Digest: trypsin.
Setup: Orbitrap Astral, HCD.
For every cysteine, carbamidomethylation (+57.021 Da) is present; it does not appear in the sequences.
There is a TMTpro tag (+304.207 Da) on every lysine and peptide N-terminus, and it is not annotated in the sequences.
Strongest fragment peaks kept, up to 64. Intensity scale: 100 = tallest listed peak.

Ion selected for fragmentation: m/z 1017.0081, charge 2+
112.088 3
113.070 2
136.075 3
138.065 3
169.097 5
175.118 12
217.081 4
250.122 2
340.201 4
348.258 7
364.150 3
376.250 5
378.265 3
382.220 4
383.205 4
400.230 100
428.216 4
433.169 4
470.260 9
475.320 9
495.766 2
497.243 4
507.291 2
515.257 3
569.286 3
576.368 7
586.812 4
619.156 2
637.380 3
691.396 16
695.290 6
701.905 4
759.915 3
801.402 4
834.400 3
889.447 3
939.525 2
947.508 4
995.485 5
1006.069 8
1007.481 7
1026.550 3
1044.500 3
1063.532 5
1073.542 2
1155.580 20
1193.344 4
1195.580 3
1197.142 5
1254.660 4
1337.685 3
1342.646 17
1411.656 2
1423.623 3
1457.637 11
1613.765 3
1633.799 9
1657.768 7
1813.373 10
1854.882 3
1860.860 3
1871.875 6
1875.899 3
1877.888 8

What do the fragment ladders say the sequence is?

The precursor sits at m/z 1017.0081 with charge 2+, so the neutral mass is 2032.002 Da.

Beginning at water plus a proton (19.018), read the y ions from the C-terminus:
y1 175.118: +156.100 = R
y ion 400.230: +225.112 = a gap consistent with P + Q
y ion 515.257: +115.027 = D
y ion 1007.481: +492.224 = a gap (residues unknown)
y ion 1195.580: +188.099 = a gap consistent with S + T
y ion 1342.646: +147.066 = F
Spacing between the final y ion and MH+: 690.36 = a gap (residues unknown)

b ladder from the N-terminus, baseline proton = 1.007:
b1 376.250: +375.243 = A with the terminal +304.21
b2 475.320: +99.070 = V
b3 576.368: +101.048 = T
b4 691.396: +115.028 = D
b6 939.525: +248.129 = a gap consistent with F + T
b7 1026.550: +87.025 = S
b8 1155.580: +129.030 = E
b9 1254.660: +99.080 = V
b ion 1633.799: +379.139 = a gap (residues unknown)

Between the cleavages of b 939.525 and y 1195.580, by the precursor mass: 101.09 = T
Between the cleavages of b 1254.660 and y 515.257, by the precursor mass: 264.10 = a gap consistent with T + Y

These steps get as far as AVTDFTSEV[gap 264.10]D[gap 225.112]R, leaving the gaps open.

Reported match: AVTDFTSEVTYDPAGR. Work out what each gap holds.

TY weighs 264.111, for the gap of 264.10.
PAG weighs 225.111, for the gap of 225.112.
Peptide mass: 2032.007 Da (calculated).

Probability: 99%
Ion assignments: 400.230 y_4, 1155.580 b_8, 1342.646 y_12, 691.396 b_4, 175.118 y_1, 1457.637 y_13, 475.320 b_2, 1633.799 b_12, 1657.768 y_15, 576.368 b_3, 348.258 a_1, 1007.481 y_9, 376.250 b_1, 169.097 PA internal, 383.205 y_4-NH3, 217.081 TD internal, 382.220 y_4-H2O, 497.243 y_5-H2O, 1254.660 b_9, 364.150 TDF internal, 112.088 R-NH3 immonium, 515.257 y_5, 1195.580 y_11, 1337.685 b_10-H2O, 136.075 Y immonium, 1026.550 b_7, 939.525 b_6